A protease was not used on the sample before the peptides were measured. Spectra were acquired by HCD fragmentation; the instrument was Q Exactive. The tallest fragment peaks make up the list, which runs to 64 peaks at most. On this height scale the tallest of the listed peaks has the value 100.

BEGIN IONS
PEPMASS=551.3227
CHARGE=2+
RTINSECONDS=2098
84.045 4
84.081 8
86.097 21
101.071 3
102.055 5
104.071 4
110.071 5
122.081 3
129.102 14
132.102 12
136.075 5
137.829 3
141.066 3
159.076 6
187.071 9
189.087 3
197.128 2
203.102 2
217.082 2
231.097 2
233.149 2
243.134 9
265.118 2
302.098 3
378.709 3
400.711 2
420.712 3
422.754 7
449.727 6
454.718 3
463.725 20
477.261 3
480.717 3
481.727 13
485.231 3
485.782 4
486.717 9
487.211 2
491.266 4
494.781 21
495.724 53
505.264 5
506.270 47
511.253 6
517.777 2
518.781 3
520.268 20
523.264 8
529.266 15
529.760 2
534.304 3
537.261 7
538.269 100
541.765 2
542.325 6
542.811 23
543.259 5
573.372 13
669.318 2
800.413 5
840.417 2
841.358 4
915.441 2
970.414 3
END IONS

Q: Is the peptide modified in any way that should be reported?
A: No modifications to list.

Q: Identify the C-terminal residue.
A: Residue: leucine or isoleucine (L/I).

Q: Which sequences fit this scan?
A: KERDARTLL
Posterior probability: 0.95

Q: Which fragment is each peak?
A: 84.05: imm. E-H2O | 84.08: imm. K-NH3 | 86.10: imm. L/I | 102.06: imm. E | 132.10: y1 | 378.71: b6++ | 422.75: y7++ | 477.26: b8-NH3++ | 542.81: precursor-NH3++ | 573.37: y5